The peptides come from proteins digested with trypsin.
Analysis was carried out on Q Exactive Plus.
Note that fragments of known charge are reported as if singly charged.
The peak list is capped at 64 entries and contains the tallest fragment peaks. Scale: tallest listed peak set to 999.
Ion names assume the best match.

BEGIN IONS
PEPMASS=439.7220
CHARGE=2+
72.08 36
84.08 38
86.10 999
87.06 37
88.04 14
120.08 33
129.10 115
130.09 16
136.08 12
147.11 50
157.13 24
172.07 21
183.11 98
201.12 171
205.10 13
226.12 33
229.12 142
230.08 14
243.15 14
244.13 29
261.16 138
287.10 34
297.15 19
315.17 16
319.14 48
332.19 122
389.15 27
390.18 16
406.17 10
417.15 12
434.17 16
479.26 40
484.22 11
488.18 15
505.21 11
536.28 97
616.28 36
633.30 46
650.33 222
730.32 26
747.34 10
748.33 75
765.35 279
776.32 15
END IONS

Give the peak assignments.
147.11 (y1); 261.16 (y2); 332.19 (y3); 479.26 (y4); 536.28 (y5); 650.33 (y6); 765.35 (y7); 229.12 (b2); 129.10 (y1-H2O); 130.09 (y1-NH3); 243.15 (y2-H2O); 244.13 (y2-NH3); 633.30 (y6-NH3); 747.34 (y7-H2O); 748.33 (y7-NH3); 201.12 (a2); 315.17 (a3); 172.07 (int NG); 205.10 (int GF); 230.08 (int DN); 287.10 (int DNG); 319.14 (int NGF); 390.18 (int NGFA); 434.17 (int DNGF); 84.08 (immonium K-NH3); 86.10 (immonium L/I); 87.06 (immonium N); 88.04 (immonium D); 120.08 (immonium F)

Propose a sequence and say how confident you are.
LDNGFANK, probability 0.99

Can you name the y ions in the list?
y1, y2, y3, y4, y5, y6 and y7.

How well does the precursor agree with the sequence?
m/z (calc) = 439.7220; error = +0.1 ppm.

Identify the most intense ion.
Peak m/z 86.10 -> immonium L/I: the immonium ion of leucine or isoleucine.

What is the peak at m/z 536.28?
The peak at m/z 536.28 is assigned to y5, which represents the last 5 residues (GFANK), charge 1+.